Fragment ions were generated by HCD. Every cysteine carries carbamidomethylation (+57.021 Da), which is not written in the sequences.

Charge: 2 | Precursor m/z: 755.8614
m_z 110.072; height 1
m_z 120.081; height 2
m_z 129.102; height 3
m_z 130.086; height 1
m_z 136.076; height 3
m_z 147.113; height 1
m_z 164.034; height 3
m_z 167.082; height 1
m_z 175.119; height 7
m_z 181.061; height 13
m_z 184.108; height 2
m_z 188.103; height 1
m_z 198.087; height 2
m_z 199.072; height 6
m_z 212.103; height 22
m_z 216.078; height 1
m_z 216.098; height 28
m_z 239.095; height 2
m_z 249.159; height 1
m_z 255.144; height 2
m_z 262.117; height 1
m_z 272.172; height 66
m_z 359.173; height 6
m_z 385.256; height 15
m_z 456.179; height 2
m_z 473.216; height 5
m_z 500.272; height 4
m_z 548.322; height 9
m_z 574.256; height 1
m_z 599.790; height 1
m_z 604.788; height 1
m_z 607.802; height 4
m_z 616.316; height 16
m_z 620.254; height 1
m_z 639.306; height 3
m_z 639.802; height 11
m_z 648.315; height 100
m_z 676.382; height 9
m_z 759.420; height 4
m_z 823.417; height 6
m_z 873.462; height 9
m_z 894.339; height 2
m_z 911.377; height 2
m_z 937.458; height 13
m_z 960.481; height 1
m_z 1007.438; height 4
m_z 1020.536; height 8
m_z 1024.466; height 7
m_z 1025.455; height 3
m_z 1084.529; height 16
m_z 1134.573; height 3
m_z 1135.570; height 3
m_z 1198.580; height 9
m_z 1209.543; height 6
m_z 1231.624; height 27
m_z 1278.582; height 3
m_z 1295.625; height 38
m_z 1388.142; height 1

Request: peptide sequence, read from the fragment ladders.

Precursor: m/z 755.8614; charge: 2+; neutral mass: 1509.708 Da.

The y ladder begins at 19.018 (water plus a proton) and is read from the C-terminus:
y1 175.119: +156.101 = R
y2 272.172: +97.053 = P
y3 385.256: +113.084 = L/I
y4 548.322: +163.066 = Y
y5 676.382: +128.060 = Q
y6 823.417: +147.035 = M(+15.99)
y7 937.458: +114.041 = N
y8 1084.529: +147.071 = F
y9 1198.580: +114.051 = N
y10 1295.625: +97.045 = P
The whole peptide (MH+) lies 215.09 above the last y ion, matching tentatively N + T, or Q + S, order unknown

That gives [215.09]PNFNM[+15.9949]QYLPR; these steps do not settle the rest. L = Leu or Ile.

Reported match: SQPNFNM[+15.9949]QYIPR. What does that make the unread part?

215.09 Da is SQ, whose residues add up to 215.091.
Calculated mass 1509.703 Da; observed 1509.708 Da.

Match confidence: near certain, 99%
Fragment annotation:
175.119 → y(1)
272.172 → y(2)
385.256 → y(3)
548.322 → y(4)
676.382 → y(5)
823.417 → y(6)
937.458 → y(7)
1084.529 → y(8)
1198.580 → y(9)
599.790 → y(9)++
1295.625 → y(10)
648.315 → y(10)++
216.098 → b(2)
255.144 → y(2)-NH3
759.420 → y(6)-CH4SO
873.462 → y(7)-CH4SO
1134.573 → y(9)-CH4SO
1231.624 → y(10)-CH4SO
616.316 → y(10)-CH4SO++
639.802 → y(10)-NH3++
198.087 → b(2)-H2O
199.072 → b(2)-NH3
188.103 → a(2)
184.108 → internal PN-CO
212.103 → internal PN
262.117 → internal NF
359.173 → internal PNF
473.216 → internal PNFN
620.254 → internal PNFNM[+15.9949]
120.081 → imm(F)
136.076 → imm(Y)
1135.570 → y(9)-CH4SO iso1